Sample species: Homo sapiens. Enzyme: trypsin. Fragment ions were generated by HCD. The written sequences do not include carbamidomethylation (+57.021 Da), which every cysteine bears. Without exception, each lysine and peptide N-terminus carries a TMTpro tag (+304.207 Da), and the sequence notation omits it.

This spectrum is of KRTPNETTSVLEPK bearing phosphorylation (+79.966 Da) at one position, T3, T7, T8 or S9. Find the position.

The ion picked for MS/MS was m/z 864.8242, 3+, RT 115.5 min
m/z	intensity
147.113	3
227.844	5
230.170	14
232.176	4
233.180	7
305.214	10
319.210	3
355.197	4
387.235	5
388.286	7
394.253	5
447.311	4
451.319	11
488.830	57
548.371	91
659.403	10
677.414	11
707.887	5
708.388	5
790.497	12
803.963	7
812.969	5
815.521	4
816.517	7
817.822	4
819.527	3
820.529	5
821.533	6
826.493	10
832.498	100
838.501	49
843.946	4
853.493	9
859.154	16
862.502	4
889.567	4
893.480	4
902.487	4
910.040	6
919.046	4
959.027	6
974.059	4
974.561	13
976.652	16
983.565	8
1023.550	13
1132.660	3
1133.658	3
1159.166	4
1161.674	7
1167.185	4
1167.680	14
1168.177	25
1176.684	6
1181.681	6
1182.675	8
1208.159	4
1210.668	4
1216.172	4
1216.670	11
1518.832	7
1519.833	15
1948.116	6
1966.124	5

T3 is the site: KRT(ph)PNETTSVLEPK. There is a fit between b6^2 at 707.887 and y11 at 1518.832 and T3, and none between b6^2 at 707.887 and y11 at 1518.832 and T7. b6^2 at 707.887 and y11 at 1518.832 will fit T3 but will not fit T8. A modification at T3 accounts for b6^2 at 707.887 and y11 at 1518.832, whereas one at S9 does not.

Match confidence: very high
Fragment assignments: 305.214 [intact tag], 387.235 [y4-NH3^2], 447.311 [b2^2], 451.319 [y1], 488.830 [b3-H3PO4^2], 548.371 [y2], 659.403 [y3-H2O], 677.414 [y3], 707.887 [b6^2], 708.388 [b6^2 M+1], 790.497 [y4], 859.154 [parent-NH3^3], 889.567 [y5], 974.059 [b12-H3PO4^2], 976.652 [b3-H3PO4], 1161.674 [y8-NH3], 1518.832 [y11]